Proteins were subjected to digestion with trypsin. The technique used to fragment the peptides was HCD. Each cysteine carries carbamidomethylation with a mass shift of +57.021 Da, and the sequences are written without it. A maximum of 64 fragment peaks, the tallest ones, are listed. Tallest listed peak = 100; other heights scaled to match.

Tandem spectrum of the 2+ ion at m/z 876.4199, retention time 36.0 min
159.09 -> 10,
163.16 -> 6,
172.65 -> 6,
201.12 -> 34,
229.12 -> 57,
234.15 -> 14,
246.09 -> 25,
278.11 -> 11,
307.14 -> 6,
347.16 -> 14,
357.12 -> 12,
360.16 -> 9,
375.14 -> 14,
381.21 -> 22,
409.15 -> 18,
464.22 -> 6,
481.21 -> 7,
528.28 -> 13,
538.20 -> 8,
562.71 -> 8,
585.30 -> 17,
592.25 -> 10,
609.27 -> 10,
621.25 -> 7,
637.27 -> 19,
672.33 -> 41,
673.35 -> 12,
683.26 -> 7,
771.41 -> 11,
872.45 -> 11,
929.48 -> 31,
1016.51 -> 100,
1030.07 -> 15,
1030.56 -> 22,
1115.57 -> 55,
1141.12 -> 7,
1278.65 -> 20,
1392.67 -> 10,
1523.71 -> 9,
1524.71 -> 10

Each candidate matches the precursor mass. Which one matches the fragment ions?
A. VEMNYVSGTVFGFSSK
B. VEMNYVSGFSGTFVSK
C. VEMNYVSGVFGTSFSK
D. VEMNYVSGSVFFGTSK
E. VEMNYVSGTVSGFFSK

E - VEMNYVSGTVSGFFSK.

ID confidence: almost certain, 99%
Annotated peaks:
* 201.12 = a2
* 229.12 = b2
* 234.15 = y2
* 246.09 = internal-MN
* 278.11 = internal-NY
* 357.12 = internal-EMN-H2O
* 360.16 = b3
* 375.14 = internal-EMN
* 381.21 = y3
* 409.15 = internal-MNY
* 464.22 = internal-NYVS
* 528.28 = y4
* 538.20 = internal-EMNY
* 585.30 = y5
* 609.27 = a5
* 637.27 = b5
* 672.33 = y6
* 771.41 = y7
* 872.45 = y8
* 929.48 = y9
* 1016.51 = y10
* 1115.57 = y11
* 1278.65 = y12
* 1392.67 = y13
* 1523.71 = y14
* 1524.71 = y14 M+1